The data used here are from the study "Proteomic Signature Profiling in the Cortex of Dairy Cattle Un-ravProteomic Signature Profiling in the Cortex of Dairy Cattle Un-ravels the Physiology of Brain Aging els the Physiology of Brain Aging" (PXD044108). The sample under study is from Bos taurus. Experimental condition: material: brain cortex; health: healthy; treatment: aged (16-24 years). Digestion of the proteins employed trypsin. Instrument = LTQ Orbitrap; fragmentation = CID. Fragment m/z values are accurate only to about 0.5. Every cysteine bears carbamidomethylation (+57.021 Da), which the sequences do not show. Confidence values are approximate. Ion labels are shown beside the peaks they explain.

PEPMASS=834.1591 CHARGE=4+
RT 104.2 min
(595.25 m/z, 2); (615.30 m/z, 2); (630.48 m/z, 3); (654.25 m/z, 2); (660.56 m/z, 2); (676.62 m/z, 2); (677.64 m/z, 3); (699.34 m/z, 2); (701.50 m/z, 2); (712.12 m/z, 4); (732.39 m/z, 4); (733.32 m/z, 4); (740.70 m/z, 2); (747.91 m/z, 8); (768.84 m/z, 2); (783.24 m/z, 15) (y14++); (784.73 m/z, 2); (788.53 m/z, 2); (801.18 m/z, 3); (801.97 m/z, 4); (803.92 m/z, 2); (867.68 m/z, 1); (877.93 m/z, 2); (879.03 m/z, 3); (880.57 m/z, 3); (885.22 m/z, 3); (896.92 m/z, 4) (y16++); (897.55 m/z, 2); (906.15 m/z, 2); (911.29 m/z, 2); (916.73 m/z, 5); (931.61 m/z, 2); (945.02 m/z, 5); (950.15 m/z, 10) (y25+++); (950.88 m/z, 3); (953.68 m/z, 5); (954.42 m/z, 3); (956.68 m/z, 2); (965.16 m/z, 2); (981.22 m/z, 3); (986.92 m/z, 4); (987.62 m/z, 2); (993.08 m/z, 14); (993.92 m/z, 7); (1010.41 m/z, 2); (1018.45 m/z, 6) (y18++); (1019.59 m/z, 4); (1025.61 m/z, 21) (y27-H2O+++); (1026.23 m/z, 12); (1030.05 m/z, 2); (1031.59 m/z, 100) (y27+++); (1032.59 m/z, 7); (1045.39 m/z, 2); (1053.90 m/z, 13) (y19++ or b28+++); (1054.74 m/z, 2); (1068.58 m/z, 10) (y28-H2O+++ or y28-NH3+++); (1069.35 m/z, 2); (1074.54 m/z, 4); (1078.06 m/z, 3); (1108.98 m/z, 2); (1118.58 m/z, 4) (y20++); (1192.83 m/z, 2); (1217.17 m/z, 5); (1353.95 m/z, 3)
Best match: LQDETNQRLEAENNLAAYRQ[Deamidated]EADEATLAR
Confidence: fair, 65%
Other possibilities: LQDETNQRLEAENN[Deamidated]LAAYRQEADEATLAR, speculative, 15%; LQDETNQRLEAEN[Deamidated]NLAAYRQEADEATLAR, speculative, 5%
The site of the modification is ambiguous.
Protein: Glial fibrillary acidic protein (GFAP, Q28115)
Protein positions: 151-179
Protein's organism: Bos taurus